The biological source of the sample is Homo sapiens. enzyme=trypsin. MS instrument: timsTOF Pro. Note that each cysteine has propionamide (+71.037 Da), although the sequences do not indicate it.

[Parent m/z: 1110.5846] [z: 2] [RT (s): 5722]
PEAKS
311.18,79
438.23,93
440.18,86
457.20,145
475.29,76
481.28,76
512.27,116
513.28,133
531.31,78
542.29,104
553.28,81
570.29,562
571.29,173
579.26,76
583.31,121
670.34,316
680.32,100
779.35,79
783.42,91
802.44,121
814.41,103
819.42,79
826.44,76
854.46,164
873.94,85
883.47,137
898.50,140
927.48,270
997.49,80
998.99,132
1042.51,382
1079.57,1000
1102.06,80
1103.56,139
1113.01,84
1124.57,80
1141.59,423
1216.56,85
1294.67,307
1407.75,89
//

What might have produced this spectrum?
ILDGGNPFLDVPQALSATTYK
ID confidence: secure

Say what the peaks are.
b5-H2O at 438.23, y4 at 512.27, a6 at 542.29, b6 at 570.29, y5 at 583.31, y6 at 670.34, y7 at 783.42, b8 at 814.41, y8 at 854.46, y16-H2O++ at 873.94, b9 at 927.48, y19++ at 997.49, b10 at 1042.51, y10 at 1079.57, p-NH3++ at 1102.06, b11-NH3 at 1124.57, b11 at 1141.59

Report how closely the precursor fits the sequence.
Error +3.3 ppm vs. calculated m/z 1110.5810.

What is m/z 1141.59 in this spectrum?
The ion observed at m/z 1141.59 is b11. It represents the first 11 residues (ILDGGNPFLDV), charge 1+.